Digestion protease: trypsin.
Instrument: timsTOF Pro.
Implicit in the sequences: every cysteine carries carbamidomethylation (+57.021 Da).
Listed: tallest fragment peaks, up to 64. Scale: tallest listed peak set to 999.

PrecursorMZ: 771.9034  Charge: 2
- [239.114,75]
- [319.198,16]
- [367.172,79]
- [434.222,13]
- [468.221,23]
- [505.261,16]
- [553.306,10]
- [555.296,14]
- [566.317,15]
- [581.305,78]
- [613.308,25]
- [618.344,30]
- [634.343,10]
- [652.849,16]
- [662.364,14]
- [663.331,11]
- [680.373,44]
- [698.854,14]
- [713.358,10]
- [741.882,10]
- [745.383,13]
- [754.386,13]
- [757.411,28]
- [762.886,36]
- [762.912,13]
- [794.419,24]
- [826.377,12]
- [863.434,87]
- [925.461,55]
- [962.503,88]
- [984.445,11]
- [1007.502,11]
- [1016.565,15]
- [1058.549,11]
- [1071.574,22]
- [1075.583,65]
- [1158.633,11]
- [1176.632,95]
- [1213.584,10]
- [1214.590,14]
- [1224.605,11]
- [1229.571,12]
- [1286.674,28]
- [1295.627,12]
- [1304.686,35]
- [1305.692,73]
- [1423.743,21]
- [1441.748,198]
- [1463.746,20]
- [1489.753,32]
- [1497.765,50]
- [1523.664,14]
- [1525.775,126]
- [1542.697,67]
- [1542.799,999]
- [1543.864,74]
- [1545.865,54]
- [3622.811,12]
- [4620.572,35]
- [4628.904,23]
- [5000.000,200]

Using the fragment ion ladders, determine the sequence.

Precursor at m/z 771.9034 and 2+, hence neutral mass 1541.792 Da.

From the C-terminus, the y series, with water plus one proton (19.018) as its origin:
y? 319.198: +300.180 = an unresolved gap
y? 434.222: +115.024 = D
y? 505.261: +71.039 = A
y? 618.344: +113.083 = L/I
y? 863.434: +245.090 = a gap that may be M + N (this step gives no order)
y? 962.503: +99.069 = V
y? 1075.583: +113.080 = L/I
y? 1176.632: +101.049 = T
y? 1304.686: +128.054 = Q
y? 1441.748: +137.062 = H
From the final y ion to the full peptide (MH+): 101.05 = T

b series (read from the N-terminus; start 1.007, a proton):
b2 239.114: +238.107 = a gap that may be H + T (this step gives no order)
b3 367.172: +128.058 = Q
b4 468.221: +101.049 = T
b5 581.305: +113.084 = L/I
b6 680.373: +99.068 = V
b7 794.419: +114.046 = N
b8 925.461: +131.042 = M
b? 1224.605: +299.144 = a gap that may be L/I + W (this step gives no order)
b? 1295.627: +71.022 = A
Delta mass, final b ion to full peptide (MH+ minus water): 229.16 = a gap that may be K + T (this step gives no order)

Combined: THQTLVNMLADA(229.16 Da). These steps give only the mass of each gap. L stands for leucine or isoleucine, which have the same mass.

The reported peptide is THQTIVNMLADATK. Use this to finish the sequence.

TK weighs 229.143, for the gap of 229.16.
The peptide's calculated mass is 1541.787 Da.

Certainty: very strong
Interpreted peaks: y3 = 319.198 | y4 = 434.222 | y5 = 505.261 | y6 = 618.344 | y8 = 863.434 | y9 = 962.503 | y10 = 1075.583 | y11 = 1176.632 | y12 = 1304.686 | y12^2 = 652.849 | y13 = 1441.748 | b2 = 239.114 | b3 = 367.172 | b4 = 468.221 | b5 = 581.305 | b6 = 680.373 | b7 = 794.419 | b8 = 925.461 | b10^2 = 555.296 | b11 = 1224.605 | b12 = 1295.627 | b13^2 = 698.854 | y10-NH3 = 1058.549 | y11-H2O = 1158.633 | y12-H2O = 1286.674 | y13-H2O = 1423.743 | b6-H2O = 662.364 | p-H2O^2 = 762.886 | p = 1542.799